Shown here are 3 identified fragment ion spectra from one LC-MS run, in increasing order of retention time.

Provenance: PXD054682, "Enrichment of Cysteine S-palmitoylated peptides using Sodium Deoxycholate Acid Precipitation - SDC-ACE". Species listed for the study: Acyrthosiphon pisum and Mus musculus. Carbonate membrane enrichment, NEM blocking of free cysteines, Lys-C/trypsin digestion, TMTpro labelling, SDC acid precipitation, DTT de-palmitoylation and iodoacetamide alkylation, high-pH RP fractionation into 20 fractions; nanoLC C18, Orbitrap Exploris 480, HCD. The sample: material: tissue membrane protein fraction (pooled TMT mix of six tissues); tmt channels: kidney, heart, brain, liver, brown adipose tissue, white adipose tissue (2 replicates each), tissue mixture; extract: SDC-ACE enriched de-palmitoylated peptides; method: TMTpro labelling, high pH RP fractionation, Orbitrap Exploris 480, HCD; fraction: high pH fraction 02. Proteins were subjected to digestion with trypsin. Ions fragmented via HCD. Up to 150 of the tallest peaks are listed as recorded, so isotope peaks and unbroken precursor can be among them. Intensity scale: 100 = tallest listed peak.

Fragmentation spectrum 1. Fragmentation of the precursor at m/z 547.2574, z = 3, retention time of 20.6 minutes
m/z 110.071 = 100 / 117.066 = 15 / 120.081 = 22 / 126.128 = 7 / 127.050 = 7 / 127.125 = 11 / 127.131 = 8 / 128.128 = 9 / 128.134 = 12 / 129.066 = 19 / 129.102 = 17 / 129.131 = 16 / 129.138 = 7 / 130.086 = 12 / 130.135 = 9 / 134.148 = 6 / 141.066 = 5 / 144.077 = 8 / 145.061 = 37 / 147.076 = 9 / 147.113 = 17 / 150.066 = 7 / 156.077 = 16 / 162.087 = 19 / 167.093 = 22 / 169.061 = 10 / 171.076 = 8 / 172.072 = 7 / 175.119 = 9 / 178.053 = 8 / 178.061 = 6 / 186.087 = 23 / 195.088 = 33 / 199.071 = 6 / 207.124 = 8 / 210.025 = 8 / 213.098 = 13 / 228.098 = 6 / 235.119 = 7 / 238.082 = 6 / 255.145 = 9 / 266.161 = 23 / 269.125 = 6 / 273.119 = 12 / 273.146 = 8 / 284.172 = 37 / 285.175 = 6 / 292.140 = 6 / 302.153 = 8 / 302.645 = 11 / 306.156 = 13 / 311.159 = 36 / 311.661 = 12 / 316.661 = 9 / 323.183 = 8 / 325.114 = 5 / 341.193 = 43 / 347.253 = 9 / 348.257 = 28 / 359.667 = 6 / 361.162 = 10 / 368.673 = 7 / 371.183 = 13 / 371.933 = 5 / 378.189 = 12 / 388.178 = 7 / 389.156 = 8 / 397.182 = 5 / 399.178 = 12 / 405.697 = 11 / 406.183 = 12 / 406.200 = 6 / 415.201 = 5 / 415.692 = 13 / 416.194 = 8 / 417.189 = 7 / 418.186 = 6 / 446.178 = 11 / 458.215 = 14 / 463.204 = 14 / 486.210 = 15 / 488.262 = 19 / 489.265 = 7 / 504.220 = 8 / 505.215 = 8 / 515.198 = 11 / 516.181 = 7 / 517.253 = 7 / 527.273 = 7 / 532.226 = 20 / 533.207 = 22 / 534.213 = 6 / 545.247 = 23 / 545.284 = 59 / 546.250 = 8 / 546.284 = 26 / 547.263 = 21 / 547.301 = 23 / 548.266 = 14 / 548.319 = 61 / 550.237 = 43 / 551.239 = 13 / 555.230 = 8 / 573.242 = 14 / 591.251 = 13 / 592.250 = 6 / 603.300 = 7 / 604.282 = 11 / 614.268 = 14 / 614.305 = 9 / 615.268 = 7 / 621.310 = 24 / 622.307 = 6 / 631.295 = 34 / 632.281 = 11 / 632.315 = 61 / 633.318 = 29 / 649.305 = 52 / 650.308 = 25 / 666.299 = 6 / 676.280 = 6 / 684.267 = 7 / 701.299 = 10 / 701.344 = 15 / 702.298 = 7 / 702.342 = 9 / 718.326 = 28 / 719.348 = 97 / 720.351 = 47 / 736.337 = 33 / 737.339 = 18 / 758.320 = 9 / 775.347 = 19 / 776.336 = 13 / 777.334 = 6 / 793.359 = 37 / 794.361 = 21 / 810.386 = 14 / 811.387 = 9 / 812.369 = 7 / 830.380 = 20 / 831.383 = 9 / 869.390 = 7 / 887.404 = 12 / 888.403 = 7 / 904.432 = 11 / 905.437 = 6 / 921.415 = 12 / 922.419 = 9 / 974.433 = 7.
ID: NGPHGSVSGQSSGFGHK
How sure: very high
Modifications: none; Chemical formula: C68H102N24O24; Error: +0.3 ppm; Backbone bonds with an ion: 15 of 16; Cleavage: one end was not made by the enzyme
Ion assignments: 110.071 [imm H] | 117.066 [internal GS-CO] | 120.081 [imm F] | 127.050 [internal GS-H2O] | 129.102 [y1-H2O] | 130.086 [y1-NH3] | 144.077 [a2] | 145.061 [internal GS] | 147.113 [y1] | 167.093 [internal HG-CO] | 172.072 [b2] | 186.087 [internal GQ] | 195.088 [internal HG] | 207.124 [internal PH-CO] | 235.119 [internal PH] | 266.161 [y2-H2O] | 269.125 [b3] | 273.119 [internal SGQ] | 273.146 [y5²⁺] | 284.172 [y2] | 285.175 [y2 iso1] | 292.140 [internal GPH] | 316.661 [y6²⁺] | 323.183 [y3-H2O] | 341.193 [y3] | 359.667 [b8-H2O²⁺] | 368.673 [b8²⁺] | 378.189 [a4] | 389.156 [b4-NH3] | 397.182 [b9²⁺] | 399.178 [internal GFGH] | 406.183 [b4] | 415.201 [y8-H2O²⁺] | 415.692 [y8-NH3²⁺] | 416.194 [y8-NH3²⁺ iso1] | 446.178 [b5-NH3] | 463.204 [b5] | 488.262 [y4] | 489.265 [y4 iso1] | 532.226 [b6-H2O] | 533.207 [b6-NH3] | 534.213 [b6-NH3 iso1] | 545.284 [y5] | 546.284 [y5 iso1] | 550.237 [b6] | 551.239 [b6 iso1] | 614.305 [y6-H2O] | 621.310 [a7] | 631.295 [b7-H2O] | 632.281 [b7-NH3] | 632.315 [y6] | 633.318 [y6 iso1] | 649.305 [b7] | 650.308 [b7 iso1] | 701.344 [y7-H2O] | 702.342 [y7-H2O iso1] | 718.326 [b8-H2O] | 719.348 [y7] | 720.351 [y7 iso1] | 736.337 [b8] | 737.339 [b8 iso1] | 775.347 [b9-H2O] | 776.336 [b9-NH3] | 777.334 [b9-NH3 iso1] | 793.359 [b9] | 794.361 [b9 iso1] | 830.380 [y8-NH3] | 831.383 [y8-NH3 iso1] | 887.404 [y9-NH3] | 888.403 [y9-NH3 iso1] | 904.432 [y9] | 905.437 [y9 iso1] | 921.415 [b10] | 922.419 [b10 iso1] | 974.433 [y10-NH3]

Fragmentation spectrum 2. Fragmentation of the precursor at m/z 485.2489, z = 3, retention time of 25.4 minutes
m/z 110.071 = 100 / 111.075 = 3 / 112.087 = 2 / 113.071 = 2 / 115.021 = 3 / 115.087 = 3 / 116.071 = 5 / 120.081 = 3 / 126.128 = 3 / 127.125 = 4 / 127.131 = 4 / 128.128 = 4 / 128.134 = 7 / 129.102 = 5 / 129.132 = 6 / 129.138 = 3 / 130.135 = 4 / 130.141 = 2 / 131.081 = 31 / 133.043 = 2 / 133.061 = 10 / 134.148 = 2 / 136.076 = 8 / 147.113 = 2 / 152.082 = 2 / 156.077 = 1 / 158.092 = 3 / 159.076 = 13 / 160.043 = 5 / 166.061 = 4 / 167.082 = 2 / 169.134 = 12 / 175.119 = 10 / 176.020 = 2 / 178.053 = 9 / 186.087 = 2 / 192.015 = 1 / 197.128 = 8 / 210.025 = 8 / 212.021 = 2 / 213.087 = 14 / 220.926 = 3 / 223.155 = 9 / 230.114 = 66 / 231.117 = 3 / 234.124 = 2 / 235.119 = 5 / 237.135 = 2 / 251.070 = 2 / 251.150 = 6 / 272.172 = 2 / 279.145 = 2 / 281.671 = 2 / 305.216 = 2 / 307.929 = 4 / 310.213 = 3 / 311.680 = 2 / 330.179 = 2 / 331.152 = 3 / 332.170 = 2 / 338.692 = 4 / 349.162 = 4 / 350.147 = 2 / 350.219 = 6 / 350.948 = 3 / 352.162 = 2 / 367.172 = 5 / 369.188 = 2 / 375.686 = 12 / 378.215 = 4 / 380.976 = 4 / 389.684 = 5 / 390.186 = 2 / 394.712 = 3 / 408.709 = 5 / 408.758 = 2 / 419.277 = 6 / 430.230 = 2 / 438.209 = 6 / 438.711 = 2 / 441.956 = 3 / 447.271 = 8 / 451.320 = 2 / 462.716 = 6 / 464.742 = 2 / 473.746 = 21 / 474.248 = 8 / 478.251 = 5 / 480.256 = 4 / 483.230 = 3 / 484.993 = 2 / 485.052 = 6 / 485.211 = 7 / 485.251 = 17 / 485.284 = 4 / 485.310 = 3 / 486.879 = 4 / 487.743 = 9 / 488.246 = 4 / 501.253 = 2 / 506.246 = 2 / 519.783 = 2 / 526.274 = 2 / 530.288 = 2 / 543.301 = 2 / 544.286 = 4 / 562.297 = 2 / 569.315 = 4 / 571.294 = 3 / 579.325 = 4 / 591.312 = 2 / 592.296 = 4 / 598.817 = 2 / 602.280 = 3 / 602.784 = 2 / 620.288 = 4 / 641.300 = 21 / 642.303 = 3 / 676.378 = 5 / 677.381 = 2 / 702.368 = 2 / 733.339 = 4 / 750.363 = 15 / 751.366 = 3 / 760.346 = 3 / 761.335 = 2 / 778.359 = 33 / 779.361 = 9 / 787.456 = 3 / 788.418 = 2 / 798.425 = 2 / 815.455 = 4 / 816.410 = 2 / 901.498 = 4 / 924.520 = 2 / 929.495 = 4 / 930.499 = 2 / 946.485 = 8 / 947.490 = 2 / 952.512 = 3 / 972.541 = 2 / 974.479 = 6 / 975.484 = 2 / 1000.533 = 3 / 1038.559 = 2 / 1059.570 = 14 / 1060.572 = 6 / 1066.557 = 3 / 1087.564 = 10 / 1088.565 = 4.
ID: SANPRDHPVIHPN
How sure: very high
Modifications: none; Chemical formula: C62H96N22O19; Error: +1.8 ppm; Backbone bonds with an ion: 10 of 12; Cleavage: one end was not made by the enzyme
Ion assignments: 110.071 [imm H] | 111.075 [imm H iso1] | 112.087 [imm R-NH3] | 131.081 [a2] | 133.061 [y1] | 158.092 [internal AN-CO] | 159.076 [b2] | 169.134 [internal PV-CO] | 186.087 [internal AN] | 197.128 [internal PV] | 213.087 [y2-NH3] | 223.155 [internal IH-CO] | 230.114 [y2] | 231.117 [y2 iso1] | 235.119 [internal HP] | 251.150 [internal IH] | 310.213 [internal PVI] | 330.179 [y6-NH3²⁺] | 338.692 [y6²⁺] | 349.162 [y3-H2O] | 350.147 [y3-NH3] | 350.219 [internal VIH] | 352.162 [b4-H2O] | 367.172 [y3] | 369.188 [internal PRD] | 389.684 [b7²⁺] | 390.186 [b7²⁺ iso1] | 438.209 [b8²⁺] | 438.711 [b8²⁺ iso1] | 447.271 [internal HPVI] | 480.256 [y4] | 483.230 [internal NPRD] | 485.251 [precursor³⁺] | 487.743 [b9²⁺] | 488.246 [b9²⁺ iso1] | 506.246 [internal PRDH] | 526.274 [b5] | 544.286 [b10²⁺] | 562.297 [y5-NH3] | 579.325 [y5] | 591.312 [y10²⁺] | 641.300 [b6] | 642.303 [b6 iso1] | 676.378 [y6] | 677.381 [y6 iso1] | 702.368 [internal PRDHPV] | 750.363 [a7] | 751.366 [a7 iso1] | 760.346 [b7-H2O] | 761.335 [b7-NH3] | 778.359 [b7] | 779.361 [b7 iso1] | 946.485 [a9] | 947.490 [a9 iso1] | 974.479 [b9] | 975.484 [b9 iso1] | 1059.570 [a10] | 1060.572 [a10 iso1] | 1066.557 [y9-H2O] | 1087.564 [b10] | 1088.565 [b10 iso1]

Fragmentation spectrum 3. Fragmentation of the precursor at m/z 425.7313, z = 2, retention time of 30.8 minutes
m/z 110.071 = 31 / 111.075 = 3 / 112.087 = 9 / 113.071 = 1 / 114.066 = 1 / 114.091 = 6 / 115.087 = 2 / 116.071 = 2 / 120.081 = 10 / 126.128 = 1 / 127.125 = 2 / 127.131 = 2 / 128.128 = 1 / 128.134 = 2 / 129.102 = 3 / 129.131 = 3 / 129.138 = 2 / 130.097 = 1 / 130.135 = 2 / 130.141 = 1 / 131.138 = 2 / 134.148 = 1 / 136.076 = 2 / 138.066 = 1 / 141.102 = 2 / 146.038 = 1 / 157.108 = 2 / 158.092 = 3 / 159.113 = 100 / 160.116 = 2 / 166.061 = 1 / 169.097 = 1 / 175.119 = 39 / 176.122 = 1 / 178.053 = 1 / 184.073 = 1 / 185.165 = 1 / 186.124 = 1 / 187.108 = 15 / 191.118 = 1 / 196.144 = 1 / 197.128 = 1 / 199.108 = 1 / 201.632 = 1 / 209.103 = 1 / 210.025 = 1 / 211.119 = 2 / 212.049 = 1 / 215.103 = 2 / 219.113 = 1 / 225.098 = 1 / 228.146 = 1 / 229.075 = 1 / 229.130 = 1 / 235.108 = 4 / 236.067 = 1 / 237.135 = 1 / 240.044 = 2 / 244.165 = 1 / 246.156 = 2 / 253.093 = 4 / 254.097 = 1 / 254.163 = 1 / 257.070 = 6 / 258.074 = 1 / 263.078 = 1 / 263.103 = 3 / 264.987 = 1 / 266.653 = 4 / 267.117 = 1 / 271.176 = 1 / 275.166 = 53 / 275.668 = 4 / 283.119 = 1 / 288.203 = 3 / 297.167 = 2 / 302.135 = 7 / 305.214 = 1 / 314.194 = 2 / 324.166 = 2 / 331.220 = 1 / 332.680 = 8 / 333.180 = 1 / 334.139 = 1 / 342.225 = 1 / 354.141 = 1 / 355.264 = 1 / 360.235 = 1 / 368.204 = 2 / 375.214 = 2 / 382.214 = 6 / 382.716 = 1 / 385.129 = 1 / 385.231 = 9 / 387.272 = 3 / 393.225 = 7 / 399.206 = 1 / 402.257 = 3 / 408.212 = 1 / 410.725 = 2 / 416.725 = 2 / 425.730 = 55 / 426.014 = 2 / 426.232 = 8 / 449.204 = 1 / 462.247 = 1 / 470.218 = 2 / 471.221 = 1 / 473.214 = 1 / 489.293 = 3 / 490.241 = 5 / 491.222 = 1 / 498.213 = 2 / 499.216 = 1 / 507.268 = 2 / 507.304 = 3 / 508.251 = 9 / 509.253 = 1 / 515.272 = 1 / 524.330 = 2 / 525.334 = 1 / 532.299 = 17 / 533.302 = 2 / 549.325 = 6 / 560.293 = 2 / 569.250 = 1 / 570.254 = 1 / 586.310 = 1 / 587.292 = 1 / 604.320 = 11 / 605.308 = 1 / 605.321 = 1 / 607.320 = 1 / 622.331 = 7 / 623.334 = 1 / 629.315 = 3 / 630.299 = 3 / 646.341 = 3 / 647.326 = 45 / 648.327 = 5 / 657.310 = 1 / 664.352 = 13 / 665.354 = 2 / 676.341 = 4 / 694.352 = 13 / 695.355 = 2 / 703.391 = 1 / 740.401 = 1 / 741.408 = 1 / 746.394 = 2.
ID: SVDFARR
How sure: very high
Modifications: none; Chemical formula: C36H59N13O11; Error: +2.8 ppm; Backbone bonds with an ion: 6 of 6; Cleavage: one end was not made by the enzyme
Ion assignments: 112.087 [imm R-NH3] | 120.081 [imm F] | 157.108 [y1-H2O] | 158.092 [y1-NH3] | 159.113 [a2] | 160.116 [a2 iso1] | 169.097 [b2-H2O] | 175.119 [y1] | 176.122 [y1 iso1] | 187.108 [b2] | 191.118 [internal FA-CO] | 215.103 [internal VD] | 219.113 [internal FA] | 228.146 [internal AR] | 235.108 [internal DF-CO] | 263.103 [internal DF] | 266.653 [y4-NH3²⁺] | 275.166 [y4²⁺] | 275.668 [y4²⁺ iso1] | 302.135 [b3] | 314.194 [y2-NH3] | 324.166 [y5-NH3²⁺] | 331.220 [y2] | 332.680 [y5²⁺] | 333.180 [y5²⁺ iso1] | 334.139 [internal DFA] | 375.214 [internal FAR] | 382.214 [y6²⁺] | 382.716 [y6²⁺ iso1] | 385.231 [y3-NH3] | 402.257 [y3] | 416.725 [precursor-H2O²⁺] | 425.730 [precursor²⁺] | 426.232 [precursor²⁺ iso1] | 449.204 [b4] | 490.241 [internal DFAR] | 532.299 [y4-NH3] | 533.302 [y4-NH3 iso1] | 549.325 [y4] | 646.341 [y5-H2O] | 647.326 [y5-NH3] | 648.327 [y5-NH3 iso1] | 664.352 [y5] | 665.354 [y5 iso1] | 676.341 [b6] | 746.394 [y6-NH3]